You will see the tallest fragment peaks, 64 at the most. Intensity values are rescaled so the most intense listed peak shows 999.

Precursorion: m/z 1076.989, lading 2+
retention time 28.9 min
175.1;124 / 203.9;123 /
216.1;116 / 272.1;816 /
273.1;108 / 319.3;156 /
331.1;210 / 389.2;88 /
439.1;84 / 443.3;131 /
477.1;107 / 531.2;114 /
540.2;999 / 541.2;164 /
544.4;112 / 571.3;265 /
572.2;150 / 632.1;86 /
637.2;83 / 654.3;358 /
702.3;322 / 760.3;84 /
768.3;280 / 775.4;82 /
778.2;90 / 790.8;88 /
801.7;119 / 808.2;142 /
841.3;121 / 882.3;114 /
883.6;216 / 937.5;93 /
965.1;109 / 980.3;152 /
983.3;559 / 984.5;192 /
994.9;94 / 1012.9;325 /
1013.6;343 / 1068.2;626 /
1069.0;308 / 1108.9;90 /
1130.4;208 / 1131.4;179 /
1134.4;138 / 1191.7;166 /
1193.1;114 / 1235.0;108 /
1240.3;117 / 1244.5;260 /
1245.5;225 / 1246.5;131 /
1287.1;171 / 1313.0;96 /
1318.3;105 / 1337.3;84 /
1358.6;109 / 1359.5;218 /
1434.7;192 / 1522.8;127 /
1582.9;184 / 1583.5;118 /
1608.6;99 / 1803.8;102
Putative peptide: LTSQDSYNNFTNNNPGNPR
Confidence in the match: 0.99
Modifications: none | Elemental formula: C89H133N29O34 | Monoisotopic mass: 2151.9570 Da | Share of listed intensity explained: 47% | Bonds covered: 13 of 18 | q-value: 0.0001 | Precursor neutral mass: 2151.963 Da
Annotation: 175.1 = y(1) +R | 272.1 = y(2) +P | 443.3 = y(4) +GN | 540.2 = y(5) +P | 654.3 = y(6) +N | 768.3 = y(7) +N | 882.3 = y(8) +N | 983.3 = y(9) +T | 1130.4 = y(10) +F | 1244.5 = y(11) +N | 1358.6 = y(12) +N | 1608.6 = y(14) +SY | 632.1 = b(6) | 637.2 = y(6)-NH3 | 778.2 = b(7)-NH3 | 1068.2 = parent-H2O²⁺ | 541.2 = y(5) iso1 | 984.5 = y(9) iso1 | 1131.4 = y(10) iso1 | 1245.5 = y(11) iso1

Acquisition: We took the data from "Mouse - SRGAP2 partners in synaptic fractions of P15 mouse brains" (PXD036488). Sampled organism(s): Mus musculus. The sample: strain: Swiss; material: brain synaptic membrane fraction; time: postnatal day 15; extract: co-immunoprecipitation, on-bead tryptic digest. Protein cleavage by trypsin. Recorded with HCD fragmentation (instrument: Orbitrap Fusion). The fragment scans are low resolution (about ±0.5 m/z).